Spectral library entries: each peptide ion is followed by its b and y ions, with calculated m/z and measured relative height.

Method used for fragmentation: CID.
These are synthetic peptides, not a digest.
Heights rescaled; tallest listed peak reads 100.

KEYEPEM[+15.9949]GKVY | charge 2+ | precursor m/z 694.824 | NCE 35
[258.145] 6 (b2)
[281.150] 5 (y2)
[307.154] 1 (y5 2+)
[324.155] 1 (b5 2+)
[371.676] 1 (y6 2+)
[409.245] 1 (y3)
[420.202] 1 (y7 2+)
[421.208] 5 (b3)
[462.194] 1 (b7 2+)
[466.266] 3 (y4)
[484.723] 1 (y8 2+)
[550.251] 31 (b4)
[554.753] 9 (b9 2+)
[566.255] 1 (y9 2+)
[604.287] 100 (b10 2+)
[613.301] 10 (y5)
[647.304] 1 (b5)
[742.344] 1 (y6)
[776.346] 11 (b6)
[839.397] 38 (y7)
[923.382] 7 (b7)
[968.439] 4 (y8)
[980.403] 6 (b8)
[1108.498] 18 (b9)
[1131.503] 10 (y9)
[1207.566] 1 (b10)
[1260.545] 10 (y10)

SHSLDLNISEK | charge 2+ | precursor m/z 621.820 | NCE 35
[225.098] 39 (b2)
[276.155] 2 (y2)
[312.130] 9 (b3)
[327.166] 1 (b6 2+)
[352.203] 1 (y6 2+)
[363.187] 8 (y3)
[425.214] 2 (b4)
[440.730] 1 (b8 2+)
[476.271] 3 (y4)
[484.246] 1 (b9 2+)
[540.241] 11 (b5)
[578.304] 10 (y10 2+)
[590.314] 5 (y5)
[653.325] 3 (b6)
[703.398] 18 (y6)
[767.368] 3 (b7)
[818.425] 19 (y7)
[880.452] 9 (b8)
[931.509] 37 (y8)
[967.484] 1 (b9)
[1018.542] 100 (y9)
[1096.527] 4 (b10)

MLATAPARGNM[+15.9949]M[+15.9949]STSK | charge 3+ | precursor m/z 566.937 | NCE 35
[234.145] 1 (y2)
[245.132] 7 (b2)
[285.134] 1 (y5 2+)
[316.169] 3 (b3)
[406.726] 1 (b8 2+)
[415.673] 1 (y7 2+)
[417.217] 1 (b4)
[422.225] 1 (y4)
[435.237] 1 (b9 2+)
[444.184] 1 (y8 2+)
[488.254] 3 (b5)
[492.258] 1 (b10 2+)
[522.234] 1 (y9 2+)
[557.753] 2 (y10 2+)
[585.307] 1 (b6)
[606.279] 20 (y11 2+)
[639.294] 1 (b12 2+)
[641.798] 10 (y12 2+)
[656.344] 1 (b7)
[682.810] 1 (b13 2+)
[692.321] 21 (y13 2+)
[716.295] 1 (y6)
[727.840] 100 (y14 2+)
[733.333] 1 (b14 2+)
[776.849] 1 (b15 2+)
[784.382] 11 (y15 2+)
[812.445] 1 (b8)
[830.338] 1 (y7)
[887.360] 1 (y8)
[983.509] 1 (b10)
[1130.545] 1 (b11)

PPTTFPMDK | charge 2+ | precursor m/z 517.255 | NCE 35
[147.113] 2 (y1)
[195.113] 5 (b2)
[262.140] 12 (y2)
[296.160] 5 (b3)
[319.154] 1 (y5 2+)
[369.678] 2 (y6 2+)
[393.180] 4 (y3)
[397.208] 5 (b4)
[420.202] 2 (y7 2+)
[468.728] 100 (y8 2+)
[490.233] 32 (y4)
[544.277] 16 (b5)
[637.301] 13 (y5)
[641.329] 1 (b6)
[738.349] 19 (y6)
[772.370] 17 (b7)
[839.397] 33 (y7)
[887.397] 53 (b8)
[936.450] 53 (y8)

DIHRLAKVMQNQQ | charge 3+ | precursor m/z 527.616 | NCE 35
[183.592] 1 (b3 2+)
[229.118] 2 (b2)
[275.135] 1 (y2)
[318.185] 1 (b5 2+)
[353.703] 3 (b6 2+)
[366.177] 1 (b3)
[389.178] 2 (y3)
[417.751] 4 (b7 2+)
[438.224] 1 (y7 2+)
[467.285] 9 (b8 2+)
[473.742] 29 (y8 2+)
[522.278] 1 (b4)
[530.284] 1 (y9 2+)
[532.805] 7 (b9 2+)
[596.835] 12 (b10 2+)
[608.335] 1 (y10 2+)
[635.362] 2 (b5)
[648.277] 2 (y5)
[653.856] 16 (b11 2+)
[676.864] 5 (y11 2+)
[706.399] 4 (b6)
[717.885] 100 (b12 2+)
[733.406] 2 (y12 2+)
[747.345] 1 (y6)
[834.494] 1 (b7)
[875.440] 1 (y7)
[933.563] 1 (b8)
[946.477] 1 (y8)
[1059.562] 1 (y9)
[1064.603] 1 (b9)
[1215.663] 1 (y10)

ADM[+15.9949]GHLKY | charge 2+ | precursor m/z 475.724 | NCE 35
[182.081] 27 (y1)
[187.071] 7 (b2)
[280.663] 1 (y4 2+)
[309.174] 1 (y5 2+)
[310.176] 31 (y2)
[334.107] 5 (b3)
[382.692] 100 (y6 2+)
[385.187] 89 (b7 2+)
[391.128] 3 (b4)
[423.260] 22 (y3)
[440.205] 17 (y7 2+)
[528.187] 18 (b5)
[560.319] 5 (y4)
[617.341] 17 (y5)
[641.271] 41 (b6)
[764.376] 8 (y6)
[769.366] 38 (b7)
[879.403] 1 (y7)

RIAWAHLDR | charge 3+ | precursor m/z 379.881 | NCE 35
[171.118] 1 (b3 2+)
[175.119] 26 (y1)
[202.119] 1 (y3 2+)
[264.158] 5 (b4 2+)
[270.648] 94 (y4 2+)
[290.146] 21 (y2)
[299.677] 1 (b5 2+)
[306.167] 13 (y5 2+)
[341.230] 12 (b3)
[368.206] 43 (b6 2+)
[399.206] 2 (y6 2+)
[403.230] 100 (y3)
[424.748] 5 (b7 2+)
[434.725] 5 (y7 2+)
[482.262] 30 (b8 2+)
[491.267] 12 (y8 2+)
[527.309] 22 (b4)
[540.289] 45 (y4)
[598.346] 79 (b5)
[611.326] 9 (y5)
[735.405] 3 (b6)
[797.405] 1 (y6)
[868.442] 2 (y7)
[981.526] 1 (y8)

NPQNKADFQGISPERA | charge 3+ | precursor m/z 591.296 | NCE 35
[188.103] 1 (y3 2+)
[212.103] 2 (b2)
[236.629] 4 (y4 2+)
[246.156] 2 (y2)
[280.145] 4 (y5 2+)
[327.172] 3 (b6 2+)
[340.162] 4 (b3)
[365.198] 7 (y7 2+)
[375.199] 5 (y3)
[384.685] 3 (b7 2+)
[429.227] 39 (y8 2+)
[454.204] 6 (b4)
[458.220] 9 (b8 2+)
[472.251] 36 (y4)
[522.249] 31 (b9 2+)
[550.760] 23 (b10 2+)
[559.283] 100 (y5)
[560.275] 35 (y10 2+)
[582.299] 75 (b5)
[607.302] 12 (b11 2+)
[650.818] 11 (b12 2+)
[653.337] 6 (b6)
[659.841] 6 (y12 2+)
[672.367] 18 (y6)
[699.344] 6 (b13 2+)
[716.863] 17 (y13 2+)
[729.389] 43 (y7)
[763.865] 33 (b14 2+)
[768.363] 11 (b7)
[780.892] 5 (y14 2+)
[829.418] 10 (y15 2+)
[841.916] 20 (b15 2+)
[857.448] 6 (y8)
[915.432] 6 (b8)
[1004.516] 1 (y9)
[1043.490] 2 (b9)
[1100.512] 2 (b10)
[1119.543] 1 (y10)
[1213.596] 1 (b11)
[1300.628] 1 (b12)